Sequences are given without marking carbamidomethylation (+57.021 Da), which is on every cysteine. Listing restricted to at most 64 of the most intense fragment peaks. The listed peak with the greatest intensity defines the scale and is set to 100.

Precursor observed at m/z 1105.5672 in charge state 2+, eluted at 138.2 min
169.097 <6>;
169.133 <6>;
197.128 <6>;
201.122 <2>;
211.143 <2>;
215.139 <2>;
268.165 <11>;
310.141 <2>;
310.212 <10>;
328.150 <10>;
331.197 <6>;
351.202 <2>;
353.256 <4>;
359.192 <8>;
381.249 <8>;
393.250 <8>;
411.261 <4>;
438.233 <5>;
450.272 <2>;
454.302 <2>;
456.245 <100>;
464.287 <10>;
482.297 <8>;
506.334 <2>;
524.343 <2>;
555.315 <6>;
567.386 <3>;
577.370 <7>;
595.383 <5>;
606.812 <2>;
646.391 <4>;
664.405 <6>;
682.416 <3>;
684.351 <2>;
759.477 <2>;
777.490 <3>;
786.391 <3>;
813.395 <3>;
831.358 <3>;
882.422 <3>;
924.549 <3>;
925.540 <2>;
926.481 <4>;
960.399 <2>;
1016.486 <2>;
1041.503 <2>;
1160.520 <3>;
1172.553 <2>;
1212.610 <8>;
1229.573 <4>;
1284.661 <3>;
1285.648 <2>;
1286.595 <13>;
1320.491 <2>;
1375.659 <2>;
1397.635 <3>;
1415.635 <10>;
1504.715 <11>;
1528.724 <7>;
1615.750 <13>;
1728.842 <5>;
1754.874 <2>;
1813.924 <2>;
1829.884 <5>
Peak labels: y3 (359.192), y4 (456.245), y5 (555.315), y6 (684.351), y7 (813.395), y8 (926.481), y9 (1041.503), y10 (1172.553), y11 (1229.573), y12 (1286.595), y13 (1415.635), y14 (1528.724), y15 (1615.750), y16 (1728.842), y17 (1829.884), b2 (169.097), b3 (268.165), b4 (381.249), b5 (482.297), b6 (595.383), b7 (682.416), b9 (924.549), b13 (1284.661), b17 (1754.874), y4-H2O (438.233), y13-H2O (1397.635), b5-H2O (464.287), b6-H2O (577.370), b7-H2O (664.405), b8-H2O (777.490), a4 (353.256), a5 (454.302), a6 (567.386), internal PV-CO (169.133), internal PV (197.128), internal LS (201.122), internal LT (215.139), internal PPD (310.141), internal PVL (310.212), internal PVLT (411.261), internal PVLTL (524.343)
Candidate peptides:
* APVLTLSLEGGMDIEEVPPDK [very strong, 99%]
Mods: none; Calculated monoisotopic mass: 2209.1188 Da; Precursor error: +0.5 ppm; Explained intensity: 79%; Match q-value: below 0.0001; Protein match: Succinyl-CoA ligase beta subunit (sucC1, O67330); Taxon: Aquifex aeolicus; Precursor neutral mass: 2209.120 Da; Order taken from the database: A1-P2, P19-K21

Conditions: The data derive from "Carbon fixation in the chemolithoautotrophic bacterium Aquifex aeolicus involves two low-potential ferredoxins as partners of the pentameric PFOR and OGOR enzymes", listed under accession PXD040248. The sample derives from Aquifex aeolicus. Conditions of this sample: strain: VF5; material: cells; medium: SME mineral medium with thiosulfate under H2/CO2; time: late exponential phase; extract: total protein extract (5% SDS), S-Trap digestion. The peptides come from proteins digested with trypsin. Spectra were acquired by HCD fragmentation; the instrument was Q Exactive.